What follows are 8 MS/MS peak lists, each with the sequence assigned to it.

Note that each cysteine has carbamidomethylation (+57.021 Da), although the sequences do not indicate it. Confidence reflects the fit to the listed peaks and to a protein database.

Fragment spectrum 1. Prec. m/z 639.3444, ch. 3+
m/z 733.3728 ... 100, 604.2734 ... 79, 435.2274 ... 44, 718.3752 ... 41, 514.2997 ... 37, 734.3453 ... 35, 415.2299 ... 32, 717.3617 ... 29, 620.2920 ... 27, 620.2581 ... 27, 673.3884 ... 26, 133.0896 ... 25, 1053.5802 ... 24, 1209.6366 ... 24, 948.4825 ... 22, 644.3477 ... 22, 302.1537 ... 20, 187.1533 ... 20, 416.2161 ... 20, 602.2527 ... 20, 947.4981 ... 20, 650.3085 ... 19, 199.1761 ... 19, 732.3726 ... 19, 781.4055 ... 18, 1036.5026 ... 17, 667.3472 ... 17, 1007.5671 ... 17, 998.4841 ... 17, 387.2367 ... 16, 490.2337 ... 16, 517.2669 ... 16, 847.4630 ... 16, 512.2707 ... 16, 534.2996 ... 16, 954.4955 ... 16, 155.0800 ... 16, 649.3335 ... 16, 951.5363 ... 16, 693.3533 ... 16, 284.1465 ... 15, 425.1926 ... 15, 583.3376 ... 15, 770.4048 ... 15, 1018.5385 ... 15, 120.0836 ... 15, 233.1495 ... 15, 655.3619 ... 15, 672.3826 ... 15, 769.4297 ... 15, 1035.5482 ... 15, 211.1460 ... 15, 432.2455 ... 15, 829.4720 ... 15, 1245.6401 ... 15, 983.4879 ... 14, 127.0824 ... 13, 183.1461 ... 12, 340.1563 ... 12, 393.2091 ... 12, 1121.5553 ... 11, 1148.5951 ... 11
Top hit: GPYLVSAPLSTIINWER - 90%
Peak annotations:
m/z 733.3728 ... 100 ?, 604.2734 ... 79 y_4, 435.2274 ... 44 ?, 718.3752 ... 41 ?, 514.2997 ... 37 ?, 734.3453 ... 35 ?, 415.2299 ... 32 ?, 717.3617 ... 29 y_5, 620.2920 ... 27 ?, 620.2581 ... 27 ?, 673.3884 ... 26 ?, 133.0896 ... 25 ?, 1053.5802 ... 24 ?, 1209.6366 ... 24 ?, 948.4825 ... 22 ?, 644.3477 ... 22 ?, 302.1537 ... 20 ?, 187.1533 ... 20 ?, 416.2161 ... 20 ?, 602.2527 ... 20 ?, 947.4981 ... 20 ?, 650.3085 ... 19 ?, 199.1761 ... 19 ?, 732.3726 ... 19 ?, 781.4055 ... 18 ?, 1036.5026 ... 17 ?, 667.3472 ... 17 ?, 1007.5671 ... 17 ?, 998.4841 ... 17 ?, 387.2367 ... 16 ?, 490.2337 ... 16 y_3, 517.2669 ... 16 ?, 847.4630 ... 16 ?, 512.2707 ... 16 ?, 534.2996 ... 16 ?, 954.4955 ... 16 ?, 155.0800 ... 16 b_2, 649.3335 ... 16 ?, 951.5363 ... 16 ?, 693.3533 ... 16 ?, 284.1465 ... 15 ?, 425.1926 ... 15 ?, 583.3376 ... 15 ?, 770.4048 ... 15 ?, 1018.5385 ... 15 y_8, 120.0836 ... 15 ?, 233.1495 ... 15 ?, 655.3619 ... 15 ?, 672.3826 ... 15 ?, 769.4297 ... 15 ?, 1035.5482 ... 15 ?, 211.1460 ... 15 ?, 432.2455 ... 15 ?, 829.4720 ... 15 ?, 1245.6401 ... 15 ?, 983.4879 ... 14 ?, 127.0824 ... 13 ?, 183.1461 ... 12 ?, 340.1563 ... 12 ?, 393.2091 ... 12 ?, 1121.5553 ... 11 ?, 1148.5951 ... 11 ?

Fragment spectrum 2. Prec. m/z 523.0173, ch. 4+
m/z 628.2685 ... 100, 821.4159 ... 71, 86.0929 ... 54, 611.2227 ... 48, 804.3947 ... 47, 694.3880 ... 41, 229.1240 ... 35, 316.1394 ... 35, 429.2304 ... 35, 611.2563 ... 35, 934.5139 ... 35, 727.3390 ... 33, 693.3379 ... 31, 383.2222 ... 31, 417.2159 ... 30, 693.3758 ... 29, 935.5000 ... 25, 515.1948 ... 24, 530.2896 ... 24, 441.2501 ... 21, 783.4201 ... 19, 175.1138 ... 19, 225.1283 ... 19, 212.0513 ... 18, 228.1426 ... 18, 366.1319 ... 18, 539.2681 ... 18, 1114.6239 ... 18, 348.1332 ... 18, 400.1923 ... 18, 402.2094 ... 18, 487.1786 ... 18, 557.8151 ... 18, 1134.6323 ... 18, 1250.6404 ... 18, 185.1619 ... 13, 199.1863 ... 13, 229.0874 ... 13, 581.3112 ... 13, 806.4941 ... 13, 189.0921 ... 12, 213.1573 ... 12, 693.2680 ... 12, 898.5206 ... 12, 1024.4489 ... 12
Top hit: NNDGNLVIDSLLQYINQR - 90%
Peak annotations:
m/z 628.2685 ... 100 b_6, 821.4159 ... 71 y_6, 86.0929 ... 54 ?, 611.2227 ... 48 ?, 804.3947 ... 47 y_6-NH3, 694.3880 ... 41 ?, 229.1240 ... 35 ?, 316.1394 ... 35 ?, 429.2304 ... 35 ?, 611.2563 ... 35 ?, 934.5139 ... 35 y_7, 727.3390 ... 33 b_7, 693.3379 ... 31 ?, 383.2222 ... 31 ?, 417.2159 ... 30 y_3, 693.3758 ... 29 y_5, 935.5000 ... 25 ?, 515.1948 ... 24 ?, 530.2896 ... 24 ?, 441.2501 ... 21 ?, 783.4201 ... 19 ?, 175.1138 ... 19 ?, 225.1283 ... 19 ?, 212.0513 ... 18 ?, 228.1426 ... 18 ?, 366.1319 ... 18 ?, 539.2681 ... 18 ?, 1114.6239 ... 18 ?, 348.1332 ... 18 ?, 400.1923 ... 18 y_3-NH3, 402.2094 ... 18 ?, 487.1786 ... 18 ?, 557.8151 ... 18 ?, 1134.6323 ... 18 y_9, 1250.6404 ... 18 b_12-H2O, 185.1619 ... 13 ?, 199.1863 ... 13 ?, 229.0874 ... 13 ?, 581.3112 ... 13 ?, 806.4941 ... 13 ?, 189.0921 ... 12 ?, 213.1573 ... 12 ?, 693.2680 ... 12 ?, 898.5206 ... 12 ?, 1024.4489 ... 12 ?

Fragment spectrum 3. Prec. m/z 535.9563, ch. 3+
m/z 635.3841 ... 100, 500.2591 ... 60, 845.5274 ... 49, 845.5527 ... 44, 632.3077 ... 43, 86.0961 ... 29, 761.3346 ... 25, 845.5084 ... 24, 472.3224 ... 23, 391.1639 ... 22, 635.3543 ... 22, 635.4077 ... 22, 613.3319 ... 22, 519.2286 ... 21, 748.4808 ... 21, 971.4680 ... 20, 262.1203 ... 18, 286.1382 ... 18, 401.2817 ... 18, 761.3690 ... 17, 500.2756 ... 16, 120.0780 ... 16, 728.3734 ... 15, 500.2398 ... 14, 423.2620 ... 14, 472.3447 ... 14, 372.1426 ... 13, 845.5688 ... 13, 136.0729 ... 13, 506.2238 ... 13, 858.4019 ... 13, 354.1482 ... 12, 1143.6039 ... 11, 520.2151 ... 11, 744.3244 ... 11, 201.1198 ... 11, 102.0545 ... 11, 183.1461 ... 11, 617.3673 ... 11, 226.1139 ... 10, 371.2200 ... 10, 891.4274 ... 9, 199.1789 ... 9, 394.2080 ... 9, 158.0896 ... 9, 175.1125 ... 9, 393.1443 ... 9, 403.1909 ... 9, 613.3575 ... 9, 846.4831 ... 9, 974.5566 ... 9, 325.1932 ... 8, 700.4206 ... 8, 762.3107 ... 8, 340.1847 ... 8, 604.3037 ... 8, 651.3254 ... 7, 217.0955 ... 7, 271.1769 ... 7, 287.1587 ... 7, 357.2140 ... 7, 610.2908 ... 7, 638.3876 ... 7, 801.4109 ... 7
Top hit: FNEQIEPIYALLR - 99%
Peak annotations:
m/z 635.3841 ... 100 y_5, 500.2591 ... 60 ?, 845.5274 ... 49 y_7, 845.5527 ... 44 ?, 632.3077 ... 43 b_5, 86.0961 ... 29 immonium L/I, 761.3346 ... 25 b_6, 845.5084 ... 24 ?, 472.3224 ... 23 y_4, 391.1639 ... 22 b_3, 635.3543 ... 22 ?, 635.4077 ... 22 ?, 613.3319 ... 22 ?, 519.2286 ... 21 b_4, 748.4808 ... 21 y_6, 971.4680 ... 20 b_8, 262.1203 ... 18 b_2, 286.1382 ... 18 ?, 401.2817 ... 18 y_3, 761.3690 ... 17 ?, 500.2756 ... 16 ?, 120.0780 ... 16 immonium F, 728.3734 ... 15 ?, 500.2398 ... 14 ?, 423.2620 ... 14 y_7^2, 472.3447 ... 14 ?, 372.1426 ... 13 ?, 845.5688 ... 13 ?, 136.0729 ... 13 immonium Y, 506.2238 ... 13 ?, 858.4019 ... 13 b_7, 354.1482 ... 12 ?, 1143.6039 ... 11 ?, 520.2151 ... 11 ?, 744.3244 ... 11 b_6-NH3, 201.1198 ... 11 ?, 102.0545 ... 11 immonium E, 183.1461 ... 11 ?, 617.3673 ... 11 ?, 226.1139 ... 10 ?, 371.2200 ... 10 ?, 891.4274 ... 9 ?, 199.1789 ... 9 ?, 394.2080 ... 9 ?, 158.0896 ... 9 y_1-NH3, 175.1125 ... 9 ?, 393.1443 ... 9 ?, 403.1909 ... 9 ?, 613.3575 ... 9 ?, 846.4831 ... 9 ?, 974.5566 ... 9 y_8, 325.1932 ... 8 ?, 700.4206 ... 8 ?, 762.3107 ... 8 ?, 340.1847 ... 8 int(IEP), 604.3037 ... 8 ?, 651.3254 ... 7 ?, 217.0955 ... 7 ?, 271.1769 ... 7 y_2-NH3, 287.1587 ... 7 ?, 357.2140 ... 7 ?, 610.2908 ... 7 ?, 638.3876 ... 7 ?, 801.4109 ... 7 ?

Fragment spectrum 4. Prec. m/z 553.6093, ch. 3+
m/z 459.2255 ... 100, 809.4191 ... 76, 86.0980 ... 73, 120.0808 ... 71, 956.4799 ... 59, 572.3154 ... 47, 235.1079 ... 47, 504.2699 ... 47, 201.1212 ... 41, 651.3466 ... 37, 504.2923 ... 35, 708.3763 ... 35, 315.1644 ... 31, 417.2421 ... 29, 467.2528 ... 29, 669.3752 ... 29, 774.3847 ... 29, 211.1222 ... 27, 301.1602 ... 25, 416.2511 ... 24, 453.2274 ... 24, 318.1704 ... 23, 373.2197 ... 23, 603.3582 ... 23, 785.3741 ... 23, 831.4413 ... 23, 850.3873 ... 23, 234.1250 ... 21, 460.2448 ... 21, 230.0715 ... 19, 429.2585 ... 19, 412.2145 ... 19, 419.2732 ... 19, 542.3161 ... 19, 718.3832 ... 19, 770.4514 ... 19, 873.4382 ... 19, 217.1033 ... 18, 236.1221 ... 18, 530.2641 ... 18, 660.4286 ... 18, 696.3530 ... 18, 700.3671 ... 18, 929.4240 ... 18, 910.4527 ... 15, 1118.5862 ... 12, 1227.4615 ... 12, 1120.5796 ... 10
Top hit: GGDINFVFTGFSVNGK - 90%
Peak annotations:
m/z 459.2255 ... 100 ?, 809.4191 ... 76 y_8, 86.0980 ... 73 immonium L/I, 120.0808 ... 71 immonium F, 956.4799 ... 59 y_9, 572.3154 ... 47 ?, 235.1079 ... 47 ?, 504.2699 ... 47 y_5, 201.1212 ... 41 ?, 651.3466 ... 37 y_6, 504.2923 ... 35 ?, 708.3763 ... 35 y_7, 315.1644 ... 31 ?, 417.2421 ... 29 y_4, 467.2528 ... 29 ?, 669.3752 ... 29 ?, 774.3847 ... 29 ?, 211.1222 ... 27 ?, 301.1602 ... 25 ?, 416.2511 ... 24 ?, 453.2274 ... 24 ?, 318.1704 ... 23 ?, 373.2197 ... 23 ?, 603.3582 ... 23 ?, 785.3741 ... 23 ?, 831.4413 ... 23 ?, 850.3873 ... 23 ?, 234.1250 ... 21 ?, 460.2448 ... 21 ?, 230.0715 ... 19 ?, 429.2585 ... 19 ?, 412.2145 ... 19 ?, 419.2732 ... 19 ?, 542.3161 ... 19 ?, 718.3832 ... 19 ?, 770.4514 ... 19 ?, 873.4382 ... 19 ?, 217.1033 ... 18 ?, 236.1221 ... 18 ?, 530.2641 ... 18 ?, 660.4286 ... 18 ?, 696.3530 ... 18 ?, 700.3671 ... 18 ?, 929.4240 ... 18 ?, 910.4527 ... 15 ?, 1118.5862 ... 12 ?, 1227.4615 ... 12 ?, 1120.5796 ... 10 ?

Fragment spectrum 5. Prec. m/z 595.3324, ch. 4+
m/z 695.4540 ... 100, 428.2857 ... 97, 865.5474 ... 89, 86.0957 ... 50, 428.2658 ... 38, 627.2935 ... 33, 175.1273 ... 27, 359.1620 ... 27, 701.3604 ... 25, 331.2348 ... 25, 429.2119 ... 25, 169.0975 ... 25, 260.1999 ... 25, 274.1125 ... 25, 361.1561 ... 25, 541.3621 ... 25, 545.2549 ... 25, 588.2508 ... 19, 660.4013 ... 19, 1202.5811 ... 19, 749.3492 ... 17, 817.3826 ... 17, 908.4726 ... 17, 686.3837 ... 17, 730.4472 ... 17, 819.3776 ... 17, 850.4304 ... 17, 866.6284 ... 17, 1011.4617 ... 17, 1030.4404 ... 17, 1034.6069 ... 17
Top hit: IVSWSQVGVEPSIMGIGPIPAIK - 90%
Peak annotations:
m/z 695.4540 ... 100 y_7, 428.2857 ... 97 y_4, 865.5474 ... 89 y_9, 86.0957 ... 50 immonium L/I, 428.2658 ... 38 ?, 627.2935 ... 33 ?, 175.1273 ... 27 ?, 359.1620 ... 27 ?, 701.3604 ... 25 b_6, 331.2348 ... 25 y_3, 429.2119 ... 25 ?, 169.0975 ... 25 int(PA), 260.1999 ... 25 y_2, 274.1125 ... 25 ?, 361.1561 ... 25 ?, 541.3621 ... 25 y_5, 545.2549 ... 25 ?, 588.2508 ... 19 ?, 660.4013 ... 19 ?, 1202.5811 ... 19 ?, 749.3492 ... 17 ?, 817.3826 ... 17 ?, 908.4726 ... 17 ?, 686.3837 ... 17 ?, 730.4472 ... 17 ?, 819.3776 ... 17 ?, 850.4304 ... 17 ?, 866.6284 ... 17 ?, 1011.4617 ... 17 ?, 1030.4404 ... 17 ?, 1034.6069 ... 17 ?

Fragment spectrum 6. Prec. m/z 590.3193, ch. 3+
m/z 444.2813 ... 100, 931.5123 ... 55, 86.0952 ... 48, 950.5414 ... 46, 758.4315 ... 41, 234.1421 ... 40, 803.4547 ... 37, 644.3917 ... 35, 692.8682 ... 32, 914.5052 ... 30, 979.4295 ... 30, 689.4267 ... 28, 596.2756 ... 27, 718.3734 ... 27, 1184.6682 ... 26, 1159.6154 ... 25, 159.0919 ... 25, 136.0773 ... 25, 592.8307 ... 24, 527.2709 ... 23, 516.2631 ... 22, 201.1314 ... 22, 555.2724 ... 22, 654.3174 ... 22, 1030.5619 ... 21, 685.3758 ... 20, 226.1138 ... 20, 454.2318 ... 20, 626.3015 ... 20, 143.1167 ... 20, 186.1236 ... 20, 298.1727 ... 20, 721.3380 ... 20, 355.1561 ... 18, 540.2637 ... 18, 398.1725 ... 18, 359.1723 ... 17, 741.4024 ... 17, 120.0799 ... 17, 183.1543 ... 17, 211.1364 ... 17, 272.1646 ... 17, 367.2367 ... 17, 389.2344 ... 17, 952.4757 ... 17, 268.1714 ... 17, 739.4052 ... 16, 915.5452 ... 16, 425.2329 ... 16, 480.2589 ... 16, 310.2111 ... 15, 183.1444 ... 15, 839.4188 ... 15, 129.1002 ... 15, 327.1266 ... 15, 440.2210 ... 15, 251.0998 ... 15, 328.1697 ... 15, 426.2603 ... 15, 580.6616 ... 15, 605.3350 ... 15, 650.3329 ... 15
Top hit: IASLPQEVQDVSLLEK - 90%
Peak annotations:
m/z 444.2813 ... 100 ?, 931.5123 ... 55 y_8, 86.0952 ... 48 immonium L/I, 950.5414 ... 46 ?, 758.4315 ... 41 ?, 234.1421 ... 40 ?, 803.4547 ... 37 y_7, 644.3917 ... 35 ?, 692.8682 ... 32 y_12^2, 914.5052 ... 30 ?, 979.4295 ... 30 ?, 689.4267 ... 28 ?, 596.2756 ... 27 ?, 718.3734 ... 27 ?, 1184.6682 ... 26 ?, 1159.6154 ... 25 y_10, 159.0919 ... 25 ?, 136.0773 ... 25 ?, 592.8307 ... 24 ?, 527.2709 ... 23 ?, 516.2631 ... 22 ?, 201.1314 ... 22 ?, 555.2724 ... 22 ?, 654.3174 ... 22 ?, 1030.5619 ... 21 y_9, 685.3758 ... 20 ?, 226.1138 ... 20 ?, 454.2318 ... 20 ?, 626.3015 ... 20 ?, 143.1167 ... 20 ?, 186.1236 ... 20 ?, 298.1727 ... 20 ?, 721.3380 ... 20 ?, 355.1561 ... 18 ?, 540.2637 ... 18 ?, 398.1725 ... 18 ?, 359.1723 ... 17 ?, 741.4024 ... 17 ?, 120.0799 ... 17 ?, 183.1543 ... 17 ?, 211.1364 ... 17 ?, 272.1646 ... 17 b_3, 367.2367 ... 17 b_4-H2O, 389.2344 ... 17 y_3, 952.4757 ... 17 ?, 268.1714 ... 17 ?, 739.4052 ... 16 b_7, 915.5452 ... 16 ?, 425.2329 ... 16 ?, 480.2589 ... 16 ?, 310.2111 ... 15 ?, 183.1444 ... 15 ?, 839.4188 ... 15 ?, 129.1002 ... 15 ?, 327.1266 ... 15 ?, 440.2210 ... 15 ?, 251.0998 ... 15 ?, 328.1697 ... 15 ?, 426.2603 ... 15 ?, 580.6616 ... 15 ?, 605.3350 ... 15 ?, 650.3329 ... 15 ?

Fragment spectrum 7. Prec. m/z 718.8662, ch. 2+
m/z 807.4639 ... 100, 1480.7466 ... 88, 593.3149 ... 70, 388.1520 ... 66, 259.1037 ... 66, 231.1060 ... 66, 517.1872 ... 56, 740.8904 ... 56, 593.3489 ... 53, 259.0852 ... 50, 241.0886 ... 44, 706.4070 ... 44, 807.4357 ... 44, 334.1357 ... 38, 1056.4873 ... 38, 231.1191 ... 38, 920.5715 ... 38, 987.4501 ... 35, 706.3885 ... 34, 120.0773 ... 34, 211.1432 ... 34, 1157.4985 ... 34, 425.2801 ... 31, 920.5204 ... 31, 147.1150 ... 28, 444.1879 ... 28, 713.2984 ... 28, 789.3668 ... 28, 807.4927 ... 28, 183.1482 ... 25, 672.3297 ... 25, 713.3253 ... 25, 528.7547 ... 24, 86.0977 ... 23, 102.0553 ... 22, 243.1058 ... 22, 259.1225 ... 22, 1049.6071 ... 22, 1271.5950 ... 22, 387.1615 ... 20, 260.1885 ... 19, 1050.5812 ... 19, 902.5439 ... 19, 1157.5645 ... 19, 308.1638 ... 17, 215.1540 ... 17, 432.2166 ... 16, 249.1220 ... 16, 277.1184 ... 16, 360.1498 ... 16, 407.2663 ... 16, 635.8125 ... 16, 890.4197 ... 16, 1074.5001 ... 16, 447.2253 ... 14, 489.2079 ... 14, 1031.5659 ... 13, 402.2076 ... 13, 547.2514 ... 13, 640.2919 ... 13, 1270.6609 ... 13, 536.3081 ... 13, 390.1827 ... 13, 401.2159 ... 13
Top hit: [-17.0265]-QFEELTLGEFLK - 99%
Peak annotations:
m/z 807.4639 ... 100 y_7, 1480.7466 ... 88 ?, 593.3149 ... 70 ?, 388.1520 ... 66 b_3, 259.1037 ... 66 b_2, 231.1060 ... 66 ?, 517.1872 ... 56 b_4, 740.8904 ... 56 ?, 593.3489 ... 53 ?, 259.0852 ... 50 ?, 241.0886 ... 44 ?, 706.4070 ... 44 y_6, 807.4357 ... 44 ?, 334.1357 ... 38 ?, 1056.4873 ... 38 ?, 231.1191 ... 38 ?, 920.5715 ... 38 ?, 987.4501 ... 35 ?, 706.3885 ... 34 ?, 120.0773 ... 34 ?, 211.1432 ... 34 ?, 1157.4985 ... 34 ?, 425.2801 ... 31 ?, 920.5204 ... 31 ?, 147.1150 ... 28 y_1, 444.1879 ... 28 ?, 713.2984 ... 28 ?, 789.3668 ... 28 ?, 807.4927 ... 28 ?, 183.1482 ... 25 ?, 672.3297 ... 25 ?, 713.3253 ... 25 b_6-H2O, 528.7547 ... 24 ?, 86.0977 ... 23 immonium L/I, 102.0553 ... 22 immonium E, 243.1058 ... 22 ?, 259.1225 ... 22 ?, 1049.6071 ... 22 y_9, 1271.5950 ... 22 ?, 387.1615 ... 20 ?, 260.1885 ... 19 ?, 1050.5812 ... 19 ?, 902.5439 ... 19 y_8-H2O, 1157.5645 ... 19 ?, 308.1638 ... 17 ?, 215.1540 ... 17 ?, 432.2166 ... 16 ?, 249.1220 ... 16 ?, 277.1184 ... 16 ?, 360.1498 ... 16 a_3, 407.2663 ... 16 y_3, 635.8125 ... 16 ?, 890.4197 ... 16 ?, 1074.5001 ... 16 ?, 447.2253 ... 14 int(LGEF), 489.2079 ... 14 ?, 1031.5659 ... 13 y_9-H2O, 402.2076 ... 13 ?, 547.2514 ... 13 ?, 640.2919 ... 13 ?, 1270.6609 ... 13 ?, 536.3081 ... 13 y_4, 390.1827 ... 13 ?, 401.2159 ... 13 ?

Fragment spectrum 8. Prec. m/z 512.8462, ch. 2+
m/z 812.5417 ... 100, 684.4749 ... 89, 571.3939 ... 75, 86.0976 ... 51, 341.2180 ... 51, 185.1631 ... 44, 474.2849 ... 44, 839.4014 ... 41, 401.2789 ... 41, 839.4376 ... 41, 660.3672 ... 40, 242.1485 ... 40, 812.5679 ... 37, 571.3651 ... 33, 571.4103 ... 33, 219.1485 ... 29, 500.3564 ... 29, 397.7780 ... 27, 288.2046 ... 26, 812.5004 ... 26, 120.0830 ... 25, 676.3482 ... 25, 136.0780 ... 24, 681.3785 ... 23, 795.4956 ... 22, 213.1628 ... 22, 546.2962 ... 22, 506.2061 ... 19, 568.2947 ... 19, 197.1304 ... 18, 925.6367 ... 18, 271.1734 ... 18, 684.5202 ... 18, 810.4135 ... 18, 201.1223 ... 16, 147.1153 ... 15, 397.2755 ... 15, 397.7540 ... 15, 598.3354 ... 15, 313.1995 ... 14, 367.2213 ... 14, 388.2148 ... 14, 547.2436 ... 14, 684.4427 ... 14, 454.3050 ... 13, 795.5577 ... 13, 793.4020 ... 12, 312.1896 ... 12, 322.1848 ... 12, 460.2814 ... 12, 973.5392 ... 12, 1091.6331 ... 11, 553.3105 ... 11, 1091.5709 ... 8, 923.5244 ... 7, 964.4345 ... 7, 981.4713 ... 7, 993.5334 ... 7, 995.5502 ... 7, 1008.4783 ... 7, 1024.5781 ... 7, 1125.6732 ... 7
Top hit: VLQIAVILR - 99%
Peak annotations:
m/z 812.5417 ... 100 y_7, 684.4749 ... 89 y_6, 571.3939 ... 75 y_5, 86.0976 ... 51 immonium L/I, 341.2180 ... 51 b_3, 185.1631 ... 44 a_2, 474.2849 ... 44 ?, 839.4014 ... 41 ?, 401.2789 ... 41 ?, 839.4376 ... 41 ?, 660.3672 ... 40 ?, 242.1485 ... 40 ?, 812.5679 ... 37 ?, 571.3651 ... 33 ?, 571.4103 ... 33 ?, 219.1485 ... 29 ?, 500.3564 ... 29 y_4, 397.7780 ... 27 ?, 288.2046 ... 26 y_2, 812.5004 ... 26 ?, 120.0830 ... 25 ?, 676.3482 ... 25 ?, 136.0780 ... 24 ?, 681.3785 ... 23 ?, 795.4956 ... 22 y_7-NH3, 213.1628 ... 22 b_2, 546.2962 ... 22 ?, 506.2061 ... 19 ?, 568.2947 ... 19 ?, 197.1304 ... 18 ?, 925.6367 ... 18 y_8, 271.1734 ... 18 y_2-NH3, 684.5202 ... 18 ?, 810.4135 ... 18 ?, 201.1223 ... 16 ?, 147.1153 ... 15 ?, 397.2755 ... 15 ?, 397.7540 ... 15 ?, 598.3354 ... 15 ?, 313.1995 ... 14 ?, 367.2213 ... 14 ?, 388.2148 ... 14 ?, 547.2436 ... 14 ?, 684.4427 ... 14 ?, 454.3050 ... 13 b_4, 795.5577 ... 13 ?, 793.4020 ... 12 ?, 312.1896 ... 12 ?, 322.1848 ... 12 ?, 460.2814 ... 12 ?, 973.5392 ... 12 ?, 1091.6331 ... 11 ?, 553.3105 ... 11 ?, 1091.5709 ... 8 ?, 923.5244 ... 7 ?, 964.4345 ... 7 ?, 981.4713 ... 7 ?, 993.5334 ... 7 ?, 995.5502 ... 7 ?, 1008.4783 ... 7 ?, 1024.5781 ... 7 ?, 1125.6732 ... 7 ?

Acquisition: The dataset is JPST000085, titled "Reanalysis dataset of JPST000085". The sample was prepared from Homo sapiens. Deep single-shot proteome profiling of a human induced pluripotent stem cell line using a two-meter monolithic silica C18 capillary column without prefractionation. There are no experimental groups; runs appear to be repeated analyses of three samples. The protease used was trypsin. Acquisition instrument: TripleTOF 5600.